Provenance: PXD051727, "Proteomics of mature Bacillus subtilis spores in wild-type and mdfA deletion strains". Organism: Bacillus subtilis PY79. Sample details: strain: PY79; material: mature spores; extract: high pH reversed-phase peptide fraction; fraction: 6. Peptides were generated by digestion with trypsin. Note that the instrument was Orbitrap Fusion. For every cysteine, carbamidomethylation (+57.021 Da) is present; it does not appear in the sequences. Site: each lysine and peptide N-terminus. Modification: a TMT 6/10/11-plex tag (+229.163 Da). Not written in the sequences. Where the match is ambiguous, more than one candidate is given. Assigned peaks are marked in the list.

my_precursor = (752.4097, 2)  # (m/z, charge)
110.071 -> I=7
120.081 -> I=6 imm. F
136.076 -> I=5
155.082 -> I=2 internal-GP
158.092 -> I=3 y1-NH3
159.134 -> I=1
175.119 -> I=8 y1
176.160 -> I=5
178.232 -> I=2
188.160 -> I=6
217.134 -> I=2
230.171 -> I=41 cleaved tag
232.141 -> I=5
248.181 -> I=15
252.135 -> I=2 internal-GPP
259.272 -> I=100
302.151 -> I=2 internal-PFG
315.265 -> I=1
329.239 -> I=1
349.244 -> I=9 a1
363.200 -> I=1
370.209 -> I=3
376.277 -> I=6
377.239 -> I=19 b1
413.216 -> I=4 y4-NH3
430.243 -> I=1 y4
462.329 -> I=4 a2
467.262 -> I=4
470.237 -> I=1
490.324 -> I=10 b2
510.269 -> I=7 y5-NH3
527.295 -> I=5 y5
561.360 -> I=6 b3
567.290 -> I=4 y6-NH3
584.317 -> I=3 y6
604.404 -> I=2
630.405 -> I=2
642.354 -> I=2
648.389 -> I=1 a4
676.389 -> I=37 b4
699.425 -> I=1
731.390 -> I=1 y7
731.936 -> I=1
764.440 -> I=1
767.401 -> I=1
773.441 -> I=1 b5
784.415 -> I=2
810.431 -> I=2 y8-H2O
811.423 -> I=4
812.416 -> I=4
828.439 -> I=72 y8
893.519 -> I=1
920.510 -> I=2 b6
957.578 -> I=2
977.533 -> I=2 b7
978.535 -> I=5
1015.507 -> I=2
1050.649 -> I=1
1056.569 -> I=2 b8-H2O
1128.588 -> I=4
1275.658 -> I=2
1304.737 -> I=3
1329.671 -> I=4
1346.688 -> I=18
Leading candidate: FIADPFGPPGTR
Conf.: secure
Theoretical neutral mass: 1502.8085 Da; Intensity explained: 53%; Bond coverage: 9 of 11; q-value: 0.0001; Protein: Dimodular nonribosomal peptide synthase (dhbF, P45745); Residues the ladder does not order: P9-T11